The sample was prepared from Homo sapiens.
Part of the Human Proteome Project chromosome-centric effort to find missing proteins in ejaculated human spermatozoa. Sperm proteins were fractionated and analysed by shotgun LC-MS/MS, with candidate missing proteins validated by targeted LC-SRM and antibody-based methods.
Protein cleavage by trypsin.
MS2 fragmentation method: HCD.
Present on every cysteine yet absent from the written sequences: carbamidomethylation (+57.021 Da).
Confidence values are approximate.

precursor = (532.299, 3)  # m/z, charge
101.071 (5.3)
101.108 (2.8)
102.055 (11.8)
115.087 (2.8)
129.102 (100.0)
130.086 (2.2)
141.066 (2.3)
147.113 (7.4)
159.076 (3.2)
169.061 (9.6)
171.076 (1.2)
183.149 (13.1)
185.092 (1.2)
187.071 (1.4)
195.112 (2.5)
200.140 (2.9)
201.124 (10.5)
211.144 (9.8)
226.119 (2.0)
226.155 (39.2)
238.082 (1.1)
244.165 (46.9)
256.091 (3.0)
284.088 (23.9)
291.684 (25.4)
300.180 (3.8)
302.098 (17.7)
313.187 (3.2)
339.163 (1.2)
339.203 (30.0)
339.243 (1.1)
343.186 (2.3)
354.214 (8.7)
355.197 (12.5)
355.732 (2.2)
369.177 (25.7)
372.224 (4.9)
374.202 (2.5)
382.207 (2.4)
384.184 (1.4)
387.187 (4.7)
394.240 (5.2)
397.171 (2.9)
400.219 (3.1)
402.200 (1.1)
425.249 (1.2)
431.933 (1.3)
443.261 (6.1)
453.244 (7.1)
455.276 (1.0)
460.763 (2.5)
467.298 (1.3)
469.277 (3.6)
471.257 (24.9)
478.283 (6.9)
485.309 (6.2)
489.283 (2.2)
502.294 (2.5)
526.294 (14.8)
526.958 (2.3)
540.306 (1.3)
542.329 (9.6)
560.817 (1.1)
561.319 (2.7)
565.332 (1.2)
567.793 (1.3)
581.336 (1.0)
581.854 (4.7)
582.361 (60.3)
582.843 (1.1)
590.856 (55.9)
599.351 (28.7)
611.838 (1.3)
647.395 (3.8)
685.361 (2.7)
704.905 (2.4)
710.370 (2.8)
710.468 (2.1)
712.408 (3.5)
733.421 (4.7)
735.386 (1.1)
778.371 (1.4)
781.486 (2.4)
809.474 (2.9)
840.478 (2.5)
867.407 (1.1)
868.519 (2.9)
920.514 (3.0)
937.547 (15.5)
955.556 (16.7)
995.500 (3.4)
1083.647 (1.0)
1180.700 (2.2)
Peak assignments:
y(1)-H2O	129.102
y(5)	582.361
y(11)++	590.856
y(2)	244.165
y(2)-H2O	226.155
PIQ internal	339.203
PKSSAK internal	599.351
y(5)++	291.684
PKSSA internal	471.257
b(3)-H2O	284.088
b(3)	302.098
y(9)	955.556
y(9)-H2O	937.547
precursor-H2O+++	526.294
IP-CO internal	183.149
y(3)-NH3	355.197
a(1)	102.055
IP internal	211.144
y(10)++	542.329
b(2)-H2O	169.061
y(3)-H2O	354.214
y(1)	147.113
y(9)++	478.283
y(4)	485.309
Imm-Q	101.071
y(3)	372.224
y(11)-H2O++	581.854
y(14)++	733.421
y(12)++	647.395
y(9)-H2O++	469.277
PKS internal	313.187
a(2)	159.076
PKSS internal	400.219
AK internal	200.140
b(4)-H2O	397.171
y(8)	868.519
Imm-K	101.108
KSSA internal	374.202
y(7)	781.486
y(13)++	704.905
y(6)++	355.732
y(11)	1180.700
y(14)+++	489.283
y(1)-NH3	130.086
QP internal	226.119
b(2)	187.071
y(12)+++	431.933
y(4)-H2O	467.298
y(5)-NH3	565.332
y(10)	1083.647
Plausible peptides:
1. EGDIPKSSAKPIQPK (99%)
Modified residues: none
Molecular formula: C70H119N19O23
Bonds covered: 14 of 14
Protein's organism: Homo sapiens